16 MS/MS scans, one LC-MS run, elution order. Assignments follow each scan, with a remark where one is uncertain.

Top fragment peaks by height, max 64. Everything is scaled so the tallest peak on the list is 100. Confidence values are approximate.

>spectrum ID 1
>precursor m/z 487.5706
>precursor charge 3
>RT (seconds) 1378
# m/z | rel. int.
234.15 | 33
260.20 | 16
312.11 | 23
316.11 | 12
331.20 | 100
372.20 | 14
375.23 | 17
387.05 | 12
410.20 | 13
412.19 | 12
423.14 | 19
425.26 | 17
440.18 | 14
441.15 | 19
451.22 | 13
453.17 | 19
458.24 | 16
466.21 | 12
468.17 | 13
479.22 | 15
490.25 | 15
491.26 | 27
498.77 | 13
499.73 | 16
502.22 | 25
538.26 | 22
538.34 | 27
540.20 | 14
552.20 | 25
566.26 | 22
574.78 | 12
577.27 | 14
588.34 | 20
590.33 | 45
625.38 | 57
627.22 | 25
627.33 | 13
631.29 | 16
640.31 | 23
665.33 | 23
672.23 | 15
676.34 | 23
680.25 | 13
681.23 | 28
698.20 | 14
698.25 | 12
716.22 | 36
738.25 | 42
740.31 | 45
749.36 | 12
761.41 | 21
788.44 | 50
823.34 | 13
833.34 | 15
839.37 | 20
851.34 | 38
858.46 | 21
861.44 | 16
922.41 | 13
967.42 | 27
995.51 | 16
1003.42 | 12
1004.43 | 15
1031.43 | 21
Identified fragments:
234.15	y2
331.20	y3
640.31	y11-H2O 2+
858.46	y8
995.51	y9
1031.43	b8
Peptide call: YQC[+71.0371]HEEGLVPSK
P(correct): 90%

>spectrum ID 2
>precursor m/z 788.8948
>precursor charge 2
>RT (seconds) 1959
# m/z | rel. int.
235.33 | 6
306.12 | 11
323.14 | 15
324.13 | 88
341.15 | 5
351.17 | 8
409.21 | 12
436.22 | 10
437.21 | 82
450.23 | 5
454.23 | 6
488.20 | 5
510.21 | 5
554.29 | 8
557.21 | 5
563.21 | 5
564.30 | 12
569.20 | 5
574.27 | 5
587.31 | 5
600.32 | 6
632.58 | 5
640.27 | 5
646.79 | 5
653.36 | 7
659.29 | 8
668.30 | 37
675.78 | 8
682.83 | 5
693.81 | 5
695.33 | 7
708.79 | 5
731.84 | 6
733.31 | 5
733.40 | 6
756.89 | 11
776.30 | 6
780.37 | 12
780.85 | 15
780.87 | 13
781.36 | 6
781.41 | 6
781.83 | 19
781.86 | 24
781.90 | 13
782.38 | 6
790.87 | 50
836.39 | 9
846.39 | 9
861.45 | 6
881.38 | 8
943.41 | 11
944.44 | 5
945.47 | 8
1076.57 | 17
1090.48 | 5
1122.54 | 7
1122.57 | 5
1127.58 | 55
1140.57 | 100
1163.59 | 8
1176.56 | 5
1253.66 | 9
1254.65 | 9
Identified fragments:
306.12	b3-H2O
324.13	b3
351.17	y3
437.21	b4
450.23	y4
587.31	y5
756.89	p-CH4SO 2+
780.37	p-NH3 2+
780.87	p-NH3 2+ M+1
861.45	b8
944.44	y8
1076.57	y10-CH4SO
1122.57	y10-H2O
1140.57	y10
1253.66	y11
Peptide call: DAHIPVVEEHVM[+15.9949]GK
P(correct): 99%

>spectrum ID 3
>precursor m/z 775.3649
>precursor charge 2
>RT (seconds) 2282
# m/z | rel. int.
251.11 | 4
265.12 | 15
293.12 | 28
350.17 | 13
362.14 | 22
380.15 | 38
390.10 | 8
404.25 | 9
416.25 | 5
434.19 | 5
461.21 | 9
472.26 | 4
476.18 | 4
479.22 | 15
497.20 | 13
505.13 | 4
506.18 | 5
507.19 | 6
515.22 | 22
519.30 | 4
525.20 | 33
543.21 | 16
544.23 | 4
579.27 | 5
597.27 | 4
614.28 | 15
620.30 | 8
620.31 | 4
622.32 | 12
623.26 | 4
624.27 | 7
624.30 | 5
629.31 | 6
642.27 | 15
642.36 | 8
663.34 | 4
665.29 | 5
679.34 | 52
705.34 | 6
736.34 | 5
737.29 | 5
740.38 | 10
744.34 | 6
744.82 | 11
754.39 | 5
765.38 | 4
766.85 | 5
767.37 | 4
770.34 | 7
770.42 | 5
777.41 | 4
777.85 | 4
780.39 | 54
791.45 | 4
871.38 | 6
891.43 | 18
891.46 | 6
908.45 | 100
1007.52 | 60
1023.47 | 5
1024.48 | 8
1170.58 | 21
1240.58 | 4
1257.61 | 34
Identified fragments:
265.12	a2
293.12	b2
350.17	internal SYV
362.14	b3-H2O
380.15	b3
515.22	a4
525.20	b4-H2O
543.21	b4
614.28	a5
620.30	y11-H2O 2+
622.32	y5
624.27	b5-H2O
629.31	y11 2+
642.27	b5
679.34	y6
766.85	p-NH3 2+
770.34	b6
780.39	y7
871.38	b7
891.43	y8-NH3
908.45	y8
1007.52	y9
1170.58	y10
1240.58	y11-NH3
1257.61	y11
Peptide call: YESYVQTGC[+71.0371]TSLK
P(correct): 99%

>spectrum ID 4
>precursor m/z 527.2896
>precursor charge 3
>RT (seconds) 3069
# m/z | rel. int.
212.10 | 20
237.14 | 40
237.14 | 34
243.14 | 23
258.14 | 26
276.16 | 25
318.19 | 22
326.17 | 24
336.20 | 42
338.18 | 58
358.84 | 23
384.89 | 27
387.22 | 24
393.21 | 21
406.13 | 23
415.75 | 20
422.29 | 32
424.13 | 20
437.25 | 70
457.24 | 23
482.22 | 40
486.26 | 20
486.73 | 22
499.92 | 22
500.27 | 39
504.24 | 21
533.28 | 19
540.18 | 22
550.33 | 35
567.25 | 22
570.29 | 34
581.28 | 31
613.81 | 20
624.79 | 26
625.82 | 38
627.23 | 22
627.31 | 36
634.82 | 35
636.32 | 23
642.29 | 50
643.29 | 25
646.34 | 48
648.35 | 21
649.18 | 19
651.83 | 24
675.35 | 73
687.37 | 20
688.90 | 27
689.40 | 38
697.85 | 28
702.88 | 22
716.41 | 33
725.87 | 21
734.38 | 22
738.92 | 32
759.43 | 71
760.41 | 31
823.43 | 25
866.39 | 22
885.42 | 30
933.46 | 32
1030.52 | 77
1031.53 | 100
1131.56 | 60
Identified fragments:
258.14	y2-H2O
276.16	y2
336.20	internal VVH
338.18	internal VHT
437.25	internal VVHT
500.27	y4-NH3
550.33	b5
625.82	y10-H2O 2+
634.82	y10 2+
642.29	internal PC[+71.0371]IEQ
646.34	y5
675.35	y11-H2O 2+
759.43	y6
933.46	y7
1030.52	y8
1031.53	y8 M+1
1131.56	y9
Peptide call: IVVHTPC[+71.0371]IEQLEK
P(correct): 99%

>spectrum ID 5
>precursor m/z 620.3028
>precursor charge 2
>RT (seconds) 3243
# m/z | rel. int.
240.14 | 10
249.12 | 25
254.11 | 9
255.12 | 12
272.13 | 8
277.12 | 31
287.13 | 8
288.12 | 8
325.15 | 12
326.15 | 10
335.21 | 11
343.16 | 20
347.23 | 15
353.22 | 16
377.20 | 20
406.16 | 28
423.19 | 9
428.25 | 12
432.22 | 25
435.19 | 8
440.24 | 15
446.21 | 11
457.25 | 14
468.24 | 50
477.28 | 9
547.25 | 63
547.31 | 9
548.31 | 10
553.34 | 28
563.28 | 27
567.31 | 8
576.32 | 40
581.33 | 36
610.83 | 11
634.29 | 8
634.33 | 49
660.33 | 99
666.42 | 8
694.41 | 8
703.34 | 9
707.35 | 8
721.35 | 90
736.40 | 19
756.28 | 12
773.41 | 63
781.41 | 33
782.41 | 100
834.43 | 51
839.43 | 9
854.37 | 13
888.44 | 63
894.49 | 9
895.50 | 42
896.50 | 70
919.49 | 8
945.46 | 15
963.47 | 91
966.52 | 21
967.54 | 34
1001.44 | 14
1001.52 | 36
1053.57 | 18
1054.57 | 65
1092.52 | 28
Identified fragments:
249.12	a2
277.12	b2
377.20	y3
406.16	b3
446.21	internal SAWT
563.28	y4
703.34	y6-H2O
721.35	y6
834.43	y7
945.46	y8-H2O
963.47	y8
1092.52	y9
Peptide call: FEELSAWTEK
P(correct): 99%
Another precursor seems to contribute: SPSAIFSAELSK (2+), giving b3 272.13, b4 343.16, y5 547.31, y7 781.41, y8 894.49

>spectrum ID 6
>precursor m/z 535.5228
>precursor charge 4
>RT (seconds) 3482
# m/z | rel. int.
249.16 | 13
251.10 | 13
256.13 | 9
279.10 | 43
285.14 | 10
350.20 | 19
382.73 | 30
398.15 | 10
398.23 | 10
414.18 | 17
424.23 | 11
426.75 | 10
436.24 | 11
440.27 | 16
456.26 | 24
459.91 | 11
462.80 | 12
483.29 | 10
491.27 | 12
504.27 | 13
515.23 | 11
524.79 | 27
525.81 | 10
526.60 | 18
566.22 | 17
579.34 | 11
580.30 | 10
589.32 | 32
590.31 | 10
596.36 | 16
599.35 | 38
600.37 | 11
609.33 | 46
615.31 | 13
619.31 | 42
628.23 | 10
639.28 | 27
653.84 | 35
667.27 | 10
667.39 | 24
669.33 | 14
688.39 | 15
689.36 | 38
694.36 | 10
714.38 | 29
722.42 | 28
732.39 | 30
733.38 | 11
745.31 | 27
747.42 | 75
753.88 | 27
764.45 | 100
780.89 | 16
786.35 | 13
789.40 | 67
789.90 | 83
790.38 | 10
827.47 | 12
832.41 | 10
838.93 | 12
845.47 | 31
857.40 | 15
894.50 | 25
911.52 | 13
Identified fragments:
251.10	internal YD-CO
279.10	internal YD
350.20	y9 3+
382.73	y7 2+
414.18	internal EHF
456.26	y8 2+
459.91	y12 3+
524.79	y9 2+
526.60	y14 3+
579.34	y5-NH3
580.30	y10-H2O 2+
589.32	y10 2+
596.36	y5
615.31	b6-H2O
653.84	y11 2+
667.39	y6
689.36	y12 2+
747.42	y7-NH3
753.88	y13 2+
764.45	y7
780.89	y14-NH3 2+
789.40	y14 2+
789.90	y14 2+ M+1
838.93	y15 2+
894.50	y8-NH3
911.52	y8
Peptide call: ALYDVAEAEEHFPAPARPR
P(correct): 99%

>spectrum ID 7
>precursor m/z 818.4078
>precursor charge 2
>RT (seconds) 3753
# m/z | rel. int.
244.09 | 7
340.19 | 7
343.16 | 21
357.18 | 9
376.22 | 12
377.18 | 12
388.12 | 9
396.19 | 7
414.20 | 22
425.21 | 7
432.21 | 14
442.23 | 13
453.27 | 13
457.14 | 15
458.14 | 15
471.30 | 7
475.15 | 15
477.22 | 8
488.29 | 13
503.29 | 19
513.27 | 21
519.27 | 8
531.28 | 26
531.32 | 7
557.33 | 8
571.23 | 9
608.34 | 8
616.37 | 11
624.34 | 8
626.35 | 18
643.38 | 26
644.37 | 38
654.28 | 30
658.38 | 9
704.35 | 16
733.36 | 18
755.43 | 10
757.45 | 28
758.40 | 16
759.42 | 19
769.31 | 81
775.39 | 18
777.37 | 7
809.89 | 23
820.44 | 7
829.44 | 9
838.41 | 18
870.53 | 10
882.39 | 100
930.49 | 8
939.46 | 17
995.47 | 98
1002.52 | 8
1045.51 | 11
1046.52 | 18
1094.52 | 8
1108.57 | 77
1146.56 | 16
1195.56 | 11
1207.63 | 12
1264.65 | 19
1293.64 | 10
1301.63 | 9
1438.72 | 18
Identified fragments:
244.09	b2
343.16	b3
477.22	y3
704.35	y5
775.39	y6
809.89	p-NH3 2+
1002.52	y8
1146.56	y10
1293.64	y11
Peptide call: DQVFGSNLANLC[+71.0371]QR
P(correct): 90%

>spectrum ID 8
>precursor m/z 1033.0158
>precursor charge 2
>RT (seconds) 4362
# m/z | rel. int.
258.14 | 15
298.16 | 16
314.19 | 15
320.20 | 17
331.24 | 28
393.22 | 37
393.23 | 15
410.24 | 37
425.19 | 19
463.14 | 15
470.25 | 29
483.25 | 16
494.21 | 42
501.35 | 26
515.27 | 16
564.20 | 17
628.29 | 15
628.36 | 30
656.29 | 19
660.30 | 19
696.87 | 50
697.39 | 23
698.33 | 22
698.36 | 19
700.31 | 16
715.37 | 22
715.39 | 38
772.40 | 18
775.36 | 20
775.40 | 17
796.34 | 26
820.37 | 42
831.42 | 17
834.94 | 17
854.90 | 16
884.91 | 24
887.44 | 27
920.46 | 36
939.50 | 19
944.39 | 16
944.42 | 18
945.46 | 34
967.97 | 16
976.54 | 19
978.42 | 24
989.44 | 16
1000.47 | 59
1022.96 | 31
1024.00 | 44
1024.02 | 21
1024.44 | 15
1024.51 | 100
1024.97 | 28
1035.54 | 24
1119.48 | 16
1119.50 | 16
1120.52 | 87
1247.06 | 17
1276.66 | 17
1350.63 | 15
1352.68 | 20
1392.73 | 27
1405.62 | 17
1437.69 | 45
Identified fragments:
258.14	internal LSG
331.24	y3
501.35	y5
515.27	b4
628.36	b5
697.39	b6-H2O
698.36	b6-NH3
715.39	b6
772.40	b7
887.44	b8
976.54	y9
1024.02	p-H2O 2+
1024.51	p-NH3 2+
1350.63	y13
1437.69	y14
Peptide call: QVIC[+71.0371]LSGDDSSTC[+71.0371]IGILAK
P(correct): 90%

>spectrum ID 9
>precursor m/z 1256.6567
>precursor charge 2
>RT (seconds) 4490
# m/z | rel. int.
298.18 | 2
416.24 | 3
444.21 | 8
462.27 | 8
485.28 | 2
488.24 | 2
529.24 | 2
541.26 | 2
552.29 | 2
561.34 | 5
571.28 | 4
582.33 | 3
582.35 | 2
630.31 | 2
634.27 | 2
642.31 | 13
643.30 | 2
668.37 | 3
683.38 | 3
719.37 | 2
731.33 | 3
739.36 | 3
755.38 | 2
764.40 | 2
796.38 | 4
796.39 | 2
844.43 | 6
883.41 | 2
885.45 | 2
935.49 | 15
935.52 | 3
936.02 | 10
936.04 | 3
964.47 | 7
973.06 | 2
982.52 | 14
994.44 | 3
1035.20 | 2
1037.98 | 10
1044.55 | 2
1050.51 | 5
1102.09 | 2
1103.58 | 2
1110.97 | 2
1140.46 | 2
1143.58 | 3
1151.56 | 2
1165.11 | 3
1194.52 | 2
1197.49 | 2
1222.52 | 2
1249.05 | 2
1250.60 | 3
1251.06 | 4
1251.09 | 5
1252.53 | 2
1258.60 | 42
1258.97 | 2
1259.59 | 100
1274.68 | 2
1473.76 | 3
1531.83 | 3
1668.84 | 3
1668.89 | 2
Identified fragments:
485.28	y5
571.28	b5
582.33	y6
642.31	b6
683.38	y7
739.36	b7
796.38	b8
885.45	y9
936.02	y20 2+
964.47	b10
982.52	y10
1531.83	y16-NH3
Peptide call: LAQEEAPGPAPLVSAVPMATPAPAAR
P(correct): 90%

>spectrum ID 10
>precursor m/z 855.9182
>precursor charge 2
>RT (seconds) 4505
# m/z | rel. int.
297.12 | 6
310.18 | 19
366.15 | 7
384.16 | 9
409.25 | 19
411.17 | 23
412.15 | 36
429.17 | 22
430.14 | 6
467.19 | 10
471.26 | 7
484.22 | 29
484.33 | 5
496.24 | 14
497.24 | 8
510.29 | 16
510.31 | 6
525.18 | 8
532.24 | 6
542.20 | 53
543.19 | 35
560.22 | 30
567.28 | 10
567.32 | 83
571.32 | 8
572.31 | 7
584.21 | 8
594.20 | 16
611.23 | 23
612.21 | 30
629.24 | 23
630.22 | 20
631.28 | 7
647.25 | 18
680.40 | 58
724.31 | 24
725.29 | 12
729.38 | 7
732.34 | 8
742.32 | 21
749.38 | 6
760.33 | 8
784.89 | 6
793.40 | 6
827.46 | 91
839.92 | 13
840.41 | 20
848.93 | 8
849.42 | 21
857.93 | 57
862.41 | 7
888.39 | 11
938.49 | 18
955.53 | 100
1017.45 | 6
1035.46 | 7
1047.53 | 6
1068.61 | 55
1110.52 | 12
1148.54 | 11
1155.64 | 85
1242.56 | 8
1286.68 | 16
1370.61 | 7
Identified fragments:
496.24	y8-H2O 2+
849.42	b7
862.41	y7
1110.52	y9
1370.61	y11
Peptide call: NLLEMTFEC[+71.0371]QNLGK
P(correct): 60%

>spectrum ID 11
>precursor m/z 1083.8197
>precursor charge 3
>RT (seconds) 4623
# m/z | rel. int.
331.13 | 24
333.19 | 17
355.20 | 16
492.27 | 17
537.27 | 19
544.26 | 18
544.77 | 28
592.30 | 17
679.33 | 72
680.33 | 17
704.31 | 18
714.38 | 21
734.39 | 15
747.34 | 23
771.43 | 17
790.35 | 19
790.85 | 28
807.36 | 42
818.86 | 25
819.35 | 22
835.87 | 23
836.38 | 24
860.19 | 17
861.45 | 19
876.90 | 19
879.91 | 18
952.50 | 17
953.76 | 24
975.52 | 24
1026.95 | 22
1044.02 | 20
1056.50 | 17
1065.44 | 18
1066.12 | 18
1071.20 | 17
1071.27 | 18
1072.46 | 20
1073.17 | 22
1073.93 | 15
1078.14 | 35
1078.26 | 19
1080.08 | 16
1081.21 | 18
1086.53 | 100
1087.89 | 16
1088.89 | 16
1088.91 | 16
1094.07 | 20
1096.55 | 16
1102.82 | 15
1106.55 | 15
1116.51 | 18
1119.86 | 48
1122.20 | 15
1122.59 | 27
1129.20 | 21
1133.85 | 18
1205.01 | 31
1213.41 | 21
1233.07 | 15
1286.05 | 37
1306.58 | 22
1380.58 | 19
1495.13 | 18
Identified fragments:
333.19	y3
592.30	y6
679.33	y7
790.35	b14 2+
790.85	b14 2+ M+1
807.36	y16 2+
818.86	b15 2+
835.87	y17 2+
1073.93	b21-NH3 2+
1078.14	p-NH3 3+
1086.53	y10
1286.05	b24 2+
1306.58	b11
Peptide call: YESLHISDDVFGESGPDSGGNPFYSTSAASR
P(correct): 60%

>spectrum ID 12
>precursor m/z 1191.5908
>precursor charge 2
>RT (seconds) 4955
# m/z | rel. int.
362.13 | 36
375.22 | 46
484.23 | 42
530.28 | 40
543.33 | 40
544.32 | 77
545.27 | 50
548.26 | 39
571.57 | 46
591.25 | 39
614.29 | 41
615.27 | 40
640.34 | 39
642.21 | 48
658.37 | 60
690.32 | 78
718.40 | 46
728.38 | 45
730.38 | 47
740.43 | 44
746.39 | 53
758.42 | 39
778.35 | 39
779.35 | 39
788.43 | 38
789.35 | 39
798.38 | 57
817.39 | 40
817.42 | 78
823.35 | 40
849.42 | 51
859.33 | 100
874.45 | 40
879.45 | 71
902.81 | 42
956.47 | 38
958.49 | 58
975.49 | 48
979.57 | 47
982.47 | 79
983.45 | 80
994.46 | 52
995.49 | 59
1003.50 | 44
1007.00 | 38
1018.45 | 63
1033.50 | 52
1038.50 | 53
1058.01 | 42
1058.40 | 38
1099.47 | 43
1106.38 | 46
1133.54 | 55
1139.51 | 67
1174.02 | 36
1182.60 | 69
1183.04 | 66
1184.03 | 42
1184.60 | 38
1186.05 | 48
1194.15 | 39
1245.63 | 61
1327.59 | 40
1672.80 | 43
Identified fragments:
543.33	y5
545.27	b5
614.29	b6-H2O
640.34	y6-NH3
758.42	y7
958.49	y9
1058.01	y19 2+
1182.60	p-H2O 2+
1245.63	y11
Peptide call: GPINYSLAGTYIC[+71.0371]EATNPIGTR
P(correct): 90%

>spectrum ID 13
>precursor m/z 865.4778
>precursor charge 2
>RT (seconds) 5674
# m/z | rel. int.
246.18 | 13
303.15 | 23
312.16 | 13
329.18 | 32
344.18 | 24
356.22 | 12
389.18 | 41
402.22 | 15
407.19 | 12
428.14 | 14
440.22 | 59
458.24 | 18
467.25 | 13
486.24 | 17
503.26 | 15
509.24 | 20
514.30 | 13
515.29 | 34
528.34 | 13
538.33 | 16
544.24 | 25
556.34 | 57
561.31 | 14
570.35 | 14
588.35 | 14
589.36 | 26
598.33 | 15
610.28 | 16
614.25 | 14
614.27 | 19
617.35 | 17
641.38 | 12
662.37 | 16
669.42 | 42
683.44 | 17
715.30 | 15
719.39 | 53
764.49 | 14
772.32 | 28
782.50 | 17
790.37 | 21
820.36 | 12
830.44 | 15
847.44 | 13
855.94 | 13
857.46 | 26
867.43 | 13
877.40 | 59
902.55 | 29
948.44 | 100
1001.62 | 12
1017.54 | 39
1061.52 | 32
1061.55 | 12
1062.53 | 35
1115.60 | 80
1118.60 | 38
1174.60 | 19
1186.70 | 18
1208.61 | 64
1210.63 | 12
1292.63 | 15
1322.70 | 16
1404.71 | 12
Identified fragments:
246.18	y2
344.18	internal LTE
356.22	internal ELL
528.34	a5
538.33	b5-H2O
556.34	b5
561.31	y4
669.42	b6
764.49	b7-H2O
782.50	b7
790.37	y6
877.40	y7
948.44	y8
1061.52	y9
1062.53	y9 M+1
1174.60	y10
1404.71	y12
Peptide call: VLLTELLASNDEWVK
P(correct): 99%

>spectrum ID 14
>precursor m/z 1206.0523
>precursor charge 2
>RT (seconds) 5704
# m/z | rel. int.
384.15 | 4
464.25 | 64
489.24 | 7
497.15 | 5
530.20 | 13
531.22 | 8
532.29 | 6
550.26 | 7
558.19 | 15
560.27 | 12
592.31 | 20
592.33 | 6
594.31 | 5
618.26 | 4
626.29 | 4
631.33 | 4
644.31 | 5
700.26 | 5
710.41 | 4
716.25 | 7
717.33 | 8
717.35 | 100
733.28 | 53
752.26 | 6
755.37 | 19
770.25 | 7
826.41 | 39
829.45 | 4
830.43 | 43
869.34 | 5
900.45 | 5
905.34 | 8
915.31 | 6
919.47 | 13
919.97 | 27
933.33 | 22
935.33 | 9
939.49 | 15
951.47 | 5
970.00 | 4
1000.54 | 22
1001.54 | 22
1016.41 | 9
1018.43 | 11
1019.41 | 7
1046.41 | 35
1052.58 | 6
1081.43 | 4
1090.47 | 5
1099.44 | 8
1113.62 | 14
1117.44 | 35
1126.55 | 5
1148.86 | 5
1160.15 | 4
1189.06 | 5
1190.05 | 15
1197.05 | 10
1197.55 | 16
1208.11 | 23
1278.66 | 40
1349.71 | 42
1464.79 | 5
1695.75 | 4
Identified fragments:
384.15	b4
531.22	b5
618.26	b6
716.25	b7-NH3
717.35	y7
733.28	b7
830.43	y8
1000.54	y10
1001.54	y10 M+1
1113.62	y11
1197.05	p-H2O 2+
1197.55	p-NH3 2+
Peptide call: DPNGFSDPYC[+71.0371]MLGILPASDATR
P(correct): 90%

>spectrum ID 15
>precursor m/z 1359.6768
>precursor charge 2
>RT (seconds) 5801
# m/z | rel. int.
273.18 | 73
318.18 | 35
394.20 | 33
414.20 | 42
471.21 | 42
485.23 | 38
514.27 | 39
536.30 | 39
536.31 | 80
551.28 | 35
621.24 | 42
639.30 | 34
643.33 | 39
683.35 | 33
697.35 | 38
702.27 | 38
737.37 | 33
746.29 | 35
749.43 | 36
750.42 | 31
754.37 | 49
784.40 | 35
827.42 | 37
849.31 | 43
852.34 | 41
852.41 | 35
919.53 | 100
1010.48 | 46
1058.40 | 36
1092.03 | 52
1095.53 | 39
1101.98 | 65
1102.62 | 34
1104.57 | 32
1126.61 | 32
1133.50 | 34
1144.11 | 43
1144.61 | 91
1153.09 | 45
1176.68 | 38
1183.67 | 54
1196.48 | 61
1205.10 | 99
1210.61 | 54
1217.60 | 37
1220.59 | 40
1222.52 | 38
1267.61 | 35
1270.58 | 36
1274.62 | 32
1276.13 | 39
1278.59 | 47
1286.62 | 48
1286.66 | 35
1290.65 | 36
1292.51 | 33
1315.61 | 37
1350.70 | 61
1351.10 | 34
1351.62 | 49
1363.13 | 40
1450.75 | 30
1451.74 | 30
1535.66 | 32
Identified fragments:
414.20	b4
536.31	y4
683.35	b7
749.43	y6
784.40	b8
919.53	y8
1104.57	y20 2+
1144.11	y21-H2O 2+
1144.61	y21-H2O 2+ M+1
1153.09	y21 2+
1176.68	y11
1274.62	y23 2+
1350.70	y12
1351.62	b13-NH3
Peptide call: AVENPTATEIQDVC[+71.0371]SAVGLNVFLEK
P(correct): 90%

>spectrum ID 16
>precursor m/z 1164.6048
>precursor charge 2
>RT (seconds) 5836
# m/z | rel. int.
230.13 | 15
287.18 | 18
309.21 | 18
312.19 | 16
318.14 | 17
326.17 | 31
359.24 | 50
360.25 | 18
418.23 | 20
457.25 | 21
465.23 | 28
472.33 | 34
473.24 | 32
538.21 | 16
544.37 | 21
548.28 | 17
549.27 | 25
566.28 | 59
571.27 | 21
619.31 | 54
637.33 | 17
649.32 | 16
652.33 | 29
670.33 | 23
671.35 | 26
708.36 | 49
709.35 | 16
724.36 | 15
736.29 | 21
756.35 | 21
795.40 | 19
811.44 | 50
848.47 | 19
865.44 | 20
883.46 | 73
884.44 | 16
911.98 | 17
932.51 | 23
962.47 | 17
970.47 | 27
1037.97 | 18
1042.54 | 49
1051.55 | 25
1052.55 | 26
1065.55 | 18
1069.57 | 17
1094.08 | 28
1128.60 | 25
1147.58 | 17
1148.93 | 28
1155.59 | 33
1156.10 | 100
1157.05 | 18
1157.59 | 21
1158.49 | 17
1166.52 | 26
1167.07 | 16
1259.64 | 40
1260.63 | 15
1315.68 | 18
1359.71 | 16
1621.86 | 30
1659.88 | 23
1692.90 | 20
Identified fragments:
312.19	internal TPL
326.17	internal PLD
359.24	y3
472.33	y4
571.27	b6
652.33	b7-H2O
670.33	b7
671.35	y12-NH3 2+
865.44	b10-H2O
883.46	b10
970.47	b11
1051.55	b12-H2O
1052.55	b12-H2O M+1
1069.57	b12
1128.60	y10
1155.59	p-H2O 2+
1156.10	p-NH3 2+
1259.64	y11
Peptide call: GSTPLDVAAASVMDNNELALALR
P(correct): 90%

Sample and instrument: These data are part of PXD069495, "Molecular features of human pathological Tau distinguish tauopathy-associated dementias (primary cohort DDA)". Origin (species): Homo sapiens. Experimental condition: material: cerebral cortex; clinical group: chronic traumatic encephalopathy; extract: sarkosyl-insoluble fraction. Proteins were proteolysed with trypsin. Spectra from timsTOF Pro.